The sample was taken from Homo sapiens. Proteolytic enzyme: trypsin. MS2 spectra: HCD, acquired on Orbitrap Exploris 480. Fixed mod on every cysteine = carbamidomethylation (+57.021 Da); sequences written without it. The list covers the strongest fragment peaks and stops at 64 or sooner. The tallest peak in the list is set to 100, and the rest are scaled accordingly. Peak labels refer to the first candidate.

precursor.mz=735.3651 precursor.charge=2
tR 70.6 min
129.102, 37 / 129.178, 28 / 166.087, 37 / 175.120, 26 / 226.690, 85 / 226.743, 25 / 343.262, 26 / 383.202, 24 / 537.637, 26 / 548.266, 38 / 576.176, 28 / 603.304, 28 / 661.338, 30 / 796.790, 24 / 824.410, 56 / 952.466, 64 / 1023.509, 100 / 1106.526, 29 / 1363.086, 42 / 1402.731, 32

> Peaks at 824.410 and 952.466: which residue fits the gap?
Difference 128.056, in line with glutamine (Q) (residue mass 128.059).

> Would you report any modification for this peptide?
Yes. Reportable: oxidation on M4.

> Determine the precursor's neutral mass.
1468.716 Da, i.e. (m/z − 1.00728) × 2.

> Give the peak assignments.
175.120: y1, 548.266: y4, 661.338: y5, 824.410: y6, 952.466: y7, 1023.509: y8

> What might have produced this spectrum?
LSVM(ox)AQYLCNVR
Confidence in the match: secure, 99%

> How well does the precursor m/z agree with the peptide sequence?
The calculated m/z is 735.3656, so the error is -0.7 ppm.

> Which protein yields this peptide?
Dimethyladenosine transferase 1, mitochondrial (TFB1M, Q8WVM0), residues 196 to 207.

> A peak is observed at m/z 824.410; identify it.
That's y6 at m/z 824.410, in other words the last 6 residues (YLCNVR), charge 1+.

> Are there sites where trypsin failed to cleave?
No.